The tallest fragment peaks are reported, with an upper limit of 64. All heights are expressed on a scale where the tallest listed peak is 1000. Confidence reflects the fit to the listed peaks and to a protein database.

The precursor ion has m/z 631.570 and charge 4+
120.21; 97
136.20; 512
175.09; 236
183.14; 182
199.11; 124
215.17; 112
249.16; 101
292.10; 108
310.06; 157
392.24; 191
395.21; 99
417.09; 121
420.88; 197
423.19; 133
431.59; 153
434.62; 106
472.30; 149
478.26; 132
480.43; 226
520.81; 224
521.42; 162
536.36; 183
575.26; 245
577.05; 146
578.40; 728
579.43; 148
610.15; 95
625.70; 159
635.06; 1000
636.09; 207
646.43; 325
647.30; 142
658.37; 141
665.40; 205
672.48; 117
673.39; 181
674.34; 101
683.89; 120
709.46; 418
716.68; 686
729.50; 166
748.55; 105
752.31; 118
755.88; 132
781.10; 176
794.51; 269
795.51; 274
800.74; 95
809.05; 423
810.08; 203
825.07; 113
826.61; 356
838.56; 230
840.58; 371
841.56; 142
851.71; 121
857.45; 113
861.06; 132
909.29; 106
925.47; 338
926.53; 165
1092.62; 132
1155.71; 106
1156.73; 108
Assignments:
  136.20 imm. Y
  175.09 y(1)
  392.24 y(7)++
  420.88 y(8)++
  423.19 b(4)
  478.26 y(13)+++
  520.81 y(10)++ or y(15)+++
  536.36 b(5)
  575.26 y(5)
  578.40 y(11)++
  635.06 y(12)++
  646.43 y(6)
  647.30 y(6) isotope
  665.40 b(6)
  716.68 y(13)++
  752.31 y(14)++
  794.51 b(7)
  809.05 y(16)++
  840.58 y(8)
  841.56 y(8) isotope
  1092.62 b(11)
  1155.71 y(11)
Best candidate: LGHDIEELGGAYIDSLGHAGMLVR
Confidence: 0.99
Calculated mass: 2522.2588 Da
Share of listed intensity explained: 50%
Bond coverage: 14 of 23
Stretches of unproven order: L1-D4, D14-L16, G20-V23

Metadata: Sample organism: Methylorubrum extorquens PA1. The study examines how rare-earth elements such as La3+ regulate methanol dehydrogenases and other proteins in the phyllosphere bacterium Methylobacterium extorquens PA1. Proteomes of bacteria recovered from Arabidopsis thaliana leaves (in planta) were compared with those of bacteria grown on plates, and La3+-regulated proteins were identified in defined media. Conditions of this sample: strain: PA1; material: bacterial cells. The digesting enzyme was trypsin. Setup: Orbitrap Fusion, HCD. Expect fragment mass errors of up to 0.5 m/z.